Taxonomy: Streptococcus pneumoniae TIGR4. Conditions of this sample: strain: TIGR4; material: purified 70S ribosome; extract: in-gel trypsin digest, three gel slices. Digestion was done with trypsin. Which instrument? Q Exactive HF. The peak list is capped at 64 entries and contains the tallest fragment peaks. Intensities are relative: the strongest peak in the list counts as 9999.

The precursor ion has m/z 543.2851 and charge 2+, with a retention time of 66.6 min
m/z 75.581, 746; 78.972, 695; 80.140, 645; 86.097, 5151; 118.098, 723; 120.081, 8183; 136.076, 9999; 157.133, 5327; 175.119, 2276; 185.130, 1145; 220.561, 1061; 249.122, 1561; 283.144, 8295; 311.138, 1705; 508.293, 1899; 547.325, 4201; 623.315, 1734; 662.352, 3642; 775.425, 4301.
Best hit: YFLDALSTR (confident, 99%)
PTMs: none; Monoisotopic mass: 1084.5553 Da; Precursor mass error: +0.3 ppm; Share of listed intensity explained: 86%; Cleavages seen: 4 of 8; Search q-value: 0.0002; Source protein: ABC transporter, ATP-binding protein (SP_1553, A0A0H2UR20); Protein positions: 213-221; Species: Streptococcus pneumoniae; Order not shown by the fragments: Y1-F2, A5-T8
Peak labels:
m/z 75.581, 746 unknown; 78.972, 695 unknown; 80.140, 645 unknown; 86.097, 5151 L/I immonium; 118.098, 723 unknown; 120.081, 8183 F immonium; 136.076, 9999 Y immonium; 157.133, 5327 int. AL-CO; 175.119, 2276 y1; 185.130, 1145 int. AL; 220.561, 1061 unknown; 249.122, 1561 unknown; 283.144, 8295 a2; 311.138, 1705 b2; 508.293, 1899 unknown; 547.325, 4201 y5; 623.315, 1734 unknown; 662.352, 3642 y6; 775.425, 4301 y7.